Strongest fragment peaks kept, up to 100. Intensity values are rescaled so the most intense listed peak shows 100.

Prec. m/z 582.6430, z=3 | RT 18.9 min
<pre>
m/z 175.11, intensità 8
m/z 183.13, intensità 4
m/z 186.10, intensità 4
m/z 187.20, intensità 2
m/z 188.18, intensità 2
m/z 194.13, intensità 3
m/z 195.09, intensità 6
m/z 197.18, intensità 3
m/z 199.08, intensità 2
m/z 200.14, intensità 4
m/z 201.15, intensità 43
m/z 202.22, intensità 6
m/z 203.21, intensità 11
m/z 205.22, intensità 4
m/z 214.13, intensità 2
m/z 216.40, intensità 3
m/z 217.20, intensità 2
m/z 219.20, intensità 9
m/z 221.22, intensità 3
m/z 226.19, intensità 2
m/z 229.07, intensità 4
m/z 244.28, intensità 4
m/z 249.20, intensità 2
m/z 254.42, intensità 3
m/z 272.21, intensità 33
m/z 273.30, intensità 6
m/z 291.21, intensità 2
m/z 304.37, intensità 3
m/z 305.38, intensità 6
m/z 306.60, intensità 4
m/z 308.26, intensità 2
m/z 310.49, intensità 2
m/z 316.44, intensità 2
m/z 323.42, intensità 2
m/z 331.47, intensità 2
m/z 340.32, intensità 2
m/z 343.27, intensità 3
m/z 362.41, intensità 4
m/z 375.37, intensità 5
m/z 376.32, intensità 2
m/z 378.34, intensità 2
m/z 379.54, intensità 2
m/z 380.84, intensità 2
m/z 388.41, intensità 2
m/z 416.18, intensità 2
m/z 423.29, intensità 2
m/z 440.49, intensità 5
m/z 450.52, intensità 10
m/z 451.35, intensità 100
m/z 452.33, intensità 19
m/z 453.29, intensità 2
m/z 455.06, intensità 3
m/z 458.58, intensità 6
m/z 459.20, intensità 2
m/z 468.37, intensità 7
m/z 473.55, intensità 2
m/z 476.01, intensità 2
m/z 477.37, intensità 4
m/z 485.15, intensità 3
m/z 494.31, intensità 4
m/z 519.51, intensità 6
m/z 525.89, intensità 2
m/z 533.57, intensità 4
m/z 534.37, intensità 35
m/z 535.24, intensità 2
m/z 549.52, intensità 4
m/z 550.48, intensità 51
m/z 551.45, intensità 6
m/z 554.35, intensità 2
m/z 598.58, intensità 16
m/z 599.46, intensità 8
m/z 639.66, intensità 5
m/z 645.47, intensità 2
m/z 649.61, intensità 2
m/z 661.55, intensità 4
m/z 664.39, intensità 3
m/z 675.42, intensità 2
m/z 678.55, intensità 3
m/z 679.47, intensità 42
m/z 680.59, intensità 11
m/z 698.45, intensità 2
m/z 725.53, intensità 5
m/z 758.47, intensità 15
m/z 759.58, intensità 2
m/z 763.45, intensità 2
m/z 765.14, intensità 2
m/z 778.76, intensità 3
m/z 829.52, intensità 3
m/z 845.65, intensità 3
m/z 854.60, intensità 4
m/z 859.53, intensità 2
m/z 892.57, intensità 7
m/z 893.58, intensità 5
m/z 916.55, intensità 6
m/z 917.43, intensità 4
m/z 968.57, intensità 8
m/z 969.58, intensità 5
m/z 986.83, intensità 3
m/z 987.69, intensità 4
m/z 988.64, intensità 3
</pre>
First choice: (itraq8)-GDTM(ox)ENVEVK(itraq8) 99%
Calculated mass: 1744.9127 Da | Matched intensity: 42% | Cleavages seen: 5 of 9 | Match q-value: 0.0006 | Source protein: Neurabin-1 (Ppp1r9a, O35867) | Observed mass: 1744.907 Da | Order not shown by the fragments: G1-D2, T3-E5, N6-V7
Assignments: 451.35 = y1, 452.33 = y1 M+1, 477.37 = b2, 534.37 = b7^2, 550.48 = y2, 551.45 = y2 M+1, 598.58 = b8^2, 679.47 = y3, 680.59 = y3 M+1, 892.57 = y5, 893.58 = y5 M+1

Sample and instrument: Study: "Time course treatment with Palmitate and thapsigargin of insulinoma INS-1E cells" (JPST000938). This one is from Rattus rattus. Sample details: material: INS-1E insulinoma cells; strain: INS-1E. Digest: trypsin. The fragmentation method was CID, and the measurements were made on LTQ Orbitrap Velos. MS2 resolution: low (0.5 m/z tolerance).